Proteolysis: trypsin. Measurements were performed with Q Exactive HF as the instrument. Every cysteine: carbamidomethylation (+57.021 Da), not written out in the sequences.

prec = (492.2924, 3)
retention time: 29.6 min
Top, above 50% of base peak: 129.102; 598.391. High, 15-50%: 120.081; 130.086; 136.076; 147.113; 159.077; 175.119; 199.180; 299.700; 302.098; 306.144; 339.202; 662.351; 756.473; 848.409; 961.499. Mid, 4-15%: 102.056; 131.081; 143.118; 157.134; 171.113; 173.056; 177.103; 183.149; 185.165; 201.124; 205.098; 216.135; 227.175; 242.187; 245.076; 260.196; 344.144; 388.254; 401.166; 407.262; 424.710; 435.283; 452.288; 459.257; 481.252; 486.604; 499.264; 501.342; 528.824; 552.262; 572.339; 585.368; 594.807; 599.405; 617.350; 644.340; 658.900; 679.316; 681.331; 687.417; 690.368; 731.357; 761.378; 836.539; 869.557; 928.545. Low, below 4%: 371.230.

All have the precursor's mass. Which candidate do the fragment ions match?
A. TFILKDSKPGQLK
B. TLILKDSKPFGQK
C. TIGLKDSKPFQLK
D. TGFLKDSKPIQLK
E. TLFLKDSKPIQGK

D
Matches among the b and y ions: 4 for A, 3 for B, 4 for C, 15 for D and 3 for E.

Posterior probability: 99%
Annotation:
147.113,y1 +K
260.196,y2 +L
388.254,y3 +Q
501.342,y4 +I
598.391,y5 +P
299.700,y5++
407.262,y7++ +SK
928.545,y8 +D
528.824,y9++ +K
585.368,y10++ +L
658.900,y11++ +F
687.417,y12++ +G
159.077,b2 +TG
306.144,b3 +F
662.351,b6 +LKD
129.102,y1-H2O
130.086,y1-NH3
242.187,y2-H2O
371.230,y3-NH3
644.340,b6-H2O
131.081,a2
339.202,int PIQ
452.288,int PIQL
459.257,int KDSK
120.081,F immonium